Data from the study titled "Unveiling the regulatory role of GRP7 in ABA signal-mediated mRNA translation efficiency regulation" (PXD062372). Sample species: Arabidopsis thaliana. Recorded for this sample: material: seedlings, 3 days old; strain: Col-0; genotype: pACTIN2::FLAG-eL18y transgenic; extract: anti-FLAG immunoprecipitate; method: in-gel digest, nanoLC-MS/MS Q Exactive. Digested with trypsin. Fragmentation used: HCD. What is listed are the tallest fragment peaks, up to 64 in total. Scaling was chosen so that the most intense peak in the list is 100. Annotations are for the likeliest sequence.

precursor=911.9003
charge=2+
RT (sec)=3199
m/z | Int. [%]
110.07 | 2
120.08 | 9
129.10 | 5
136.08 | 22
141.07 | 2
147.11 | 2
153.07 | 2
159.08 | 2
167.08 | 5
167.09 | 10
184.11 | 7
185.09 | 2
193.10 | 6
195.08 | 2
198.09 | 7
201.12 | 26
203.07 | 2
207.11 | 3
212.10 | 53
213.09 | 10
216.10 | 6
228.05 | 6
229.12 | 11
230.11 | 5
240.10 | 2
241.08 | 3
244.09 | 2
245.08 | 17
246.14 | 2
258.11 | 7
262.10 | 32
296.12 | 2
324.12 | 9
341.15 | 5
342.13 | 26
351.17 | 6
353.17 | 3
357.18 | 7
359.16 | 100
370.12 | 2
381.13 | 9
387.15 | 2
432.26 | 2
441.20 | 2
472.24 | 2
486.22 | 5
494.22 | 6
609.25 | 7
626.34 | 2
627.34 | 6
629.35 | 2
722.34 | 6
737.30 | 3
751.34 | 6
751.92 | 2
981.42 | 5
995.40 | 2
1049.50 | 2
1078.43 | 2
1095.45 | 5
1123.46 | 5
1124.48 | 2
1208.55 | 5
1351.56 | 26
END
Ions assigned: y2 262.10, y3 359.16, y4 472.24, y5 609.25, y6 722.34, y9 981.42, y10 1095.45, y11 1208.55, b2 229.12, b3 357.18, b4 486.22, b12 1351.56, y2-H2O 244.09, y2-NH3 245.08, y3-H2O 341.15, y3-NH3 342.13, y10-NH3 1078.43, a2 201.12, int PN-CO 184.11, int PN 212.10, int QE-CO 230.11, int QE-H2O 240.10, int QE 258.11, int QEE 387.15
First choice: DLQEEINSGDIDIPNE plus a sodium ion in place of a proton (+21.982 Da), site not determined (90%)
Protein: Large ribosomal subunit protein uL11x (RPL12C, Q9FF52)
Precursor neutral mass: 1821.786 Da